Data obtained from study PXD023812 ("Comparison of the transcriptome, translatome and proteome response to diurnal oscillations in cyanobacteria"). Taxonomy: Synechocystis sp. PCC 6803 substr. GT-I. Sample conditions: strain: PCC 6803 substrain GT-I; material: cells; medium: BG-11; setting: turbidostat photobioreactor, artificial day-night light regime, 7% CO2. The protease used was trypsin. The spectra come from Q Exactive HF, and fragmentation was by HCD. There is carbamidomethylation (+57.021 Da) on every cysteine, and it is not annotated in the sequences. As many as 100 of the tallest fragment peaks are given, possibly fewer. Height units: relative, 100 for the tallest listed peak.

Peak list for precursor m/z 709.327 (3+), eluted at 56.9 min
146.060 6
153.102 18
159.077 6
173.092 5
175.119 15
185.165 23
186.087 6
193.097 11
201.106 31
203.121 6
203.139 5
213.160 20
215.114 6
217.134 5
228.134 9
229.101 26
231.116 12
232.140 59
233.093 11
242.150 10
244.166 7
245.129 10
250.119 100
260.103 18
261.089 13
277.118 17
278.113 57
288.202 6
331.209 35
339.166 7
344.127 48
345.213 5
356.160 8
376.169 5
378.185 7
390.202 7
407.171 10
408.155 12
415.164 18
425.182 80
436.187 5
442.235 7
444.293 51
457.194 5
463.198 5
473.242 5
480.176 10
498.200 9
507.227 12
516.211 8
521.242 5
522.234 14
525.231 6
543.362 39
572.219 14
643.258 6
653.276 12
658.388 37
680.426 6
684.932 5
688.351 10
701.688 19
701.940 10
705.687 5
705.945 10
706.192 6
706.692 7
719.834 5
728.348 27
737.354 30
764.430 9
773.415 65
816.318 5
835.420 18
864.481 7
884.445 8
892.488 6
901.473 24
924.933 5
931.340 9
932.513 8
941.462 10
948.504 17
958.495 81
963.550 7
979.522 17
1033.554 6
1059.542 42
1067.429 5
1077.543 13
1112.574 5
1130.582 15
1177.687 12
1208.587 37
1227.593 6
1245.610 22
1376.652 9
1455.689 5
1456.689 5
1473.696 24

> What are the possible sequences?
NYFPMPMDATGQDDVLVGR (secure)

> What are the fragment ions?
a2 at 250.119 | y9 at 958.495 | b3 at 425.182 | y7 at 773.415 | y2 at 232.140 | b2 at 278.113 | y4 at 444.293 | internal PMD at 344.127 | y10 at 1059.542 | y5 at 543.362 | y6 at 658.388 | y3 at 331.209 | internal PM-CO at 201.106 | y14^2 at 737.354 | y14-H2O^2 at 728.348 | internal PM at 229.101 | y8 at 901.473 | y14 at 1473.696 | internal VL-CO at 185.165 | y12 at 1245.610 | internal VL at 213.160 | b2-H2O at 260.103 | internal PMDA at 415.164 | y1 at 175.119 | y11 at 1130.582 | internal PMPMD at 572.219 | b4 at 522.234 | b2-NH3 at 261.089 | b3-NH3 at 408.155 | b5 at 653.276 | y9-NH3 at 941.462 | b3-H2O at 407.171 | internal FP at 245.129 | y13 at 1376.652 | y8-NH3 at 884.445 | internal PMDAT at 516.211 | y8-H2O^2 at 442.235 | y2-NH3 at 215.114 | internal GQ at 186.087 | internal PMPMDA at 643.258 | y12-H2O at 1227.593 | internal TG at 159.077 | b9 at 1067.429 | y11-H2O at 1112.574 | y17^2 at 924.933 | y14-H2O 13C at 1456.689 | y14-H2O at 1455.689 | internal FP-CO at 217.134 | internal AT at 173.092 | internal FPM at 376.169 | internal PMPM at 457.194

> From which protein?
Aspartate-semialdehyde dehydrogenase (asd, Q55512), residues 279 to 297.

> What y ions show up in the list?
y1, y2, y3, y4, y5, y6, y7, y8, y9, y10, y11, y12, y13, y14 and y17.